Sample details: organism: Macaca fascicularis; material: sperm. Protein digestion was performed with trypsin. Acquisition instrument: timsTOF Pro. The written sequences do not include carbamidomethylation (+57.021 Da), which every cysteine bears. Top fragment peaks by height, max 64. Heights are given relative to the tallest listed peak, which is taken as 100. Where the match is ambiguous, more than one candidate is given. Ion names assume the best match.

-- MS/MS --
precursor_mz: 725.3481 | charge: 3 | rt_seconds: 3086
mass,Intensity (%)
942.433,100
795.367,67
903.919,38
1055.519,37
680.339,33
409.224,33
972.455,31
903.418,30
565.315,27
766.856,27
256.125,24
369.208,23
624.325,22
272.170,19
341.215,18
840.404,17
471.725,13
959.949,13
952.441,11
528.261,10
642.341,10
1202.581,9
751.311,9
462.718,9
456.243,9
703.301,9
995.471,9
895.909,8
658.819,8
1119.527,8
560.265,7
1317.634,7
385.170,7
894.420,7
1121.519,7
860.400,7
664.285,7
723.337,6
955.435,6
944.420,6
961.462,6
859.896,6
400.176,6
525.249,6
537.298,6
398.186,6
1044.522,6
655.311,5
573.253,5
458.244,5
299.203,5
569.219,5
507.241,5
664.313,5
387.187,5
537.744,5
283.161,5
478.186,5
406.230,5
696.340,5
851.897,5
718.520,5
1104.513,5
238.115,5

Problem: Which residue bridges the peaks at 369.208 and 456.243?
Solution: Gap of 87.035 observed, consistent with residue mass 87.032 for serine (S).

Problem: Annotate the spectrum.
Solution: 238.115 b3-18; 256.125 b3; 272.170 y2; 283.161 y5^2; 341.215 a4; 369.208 b4; 398.186 y7^2; 409.224 y3; 456.243 b5; 462.718 y8-18^2; 471.725 y8^2; 478.186 SENF internal; 528.261 y9^2; 565.315 y5; 624.325 b7-18; 642.341 b7; 658.819 y11^2; 680.339 y6; 696.340 y19^3; 723.337 y12^2; 766.856 y13^2; 795.367 y7; 840.404 b9-18; 859.896 y15^2; 860.400 y15^2 M+1; 894.420 y16-18^2; 903.418 y16^2; 903.919 y16^2 M+1; 942.433 y8; 955.435 b10-17; 959.949 y17^2; 972.455 b10; 995.471 y18^2; 1055.519 y9; 1119.527 b11; 1202.581 y10

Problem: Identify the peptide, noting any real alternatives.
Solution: SPAISSVSENFIFDDGVHPR, probability 99%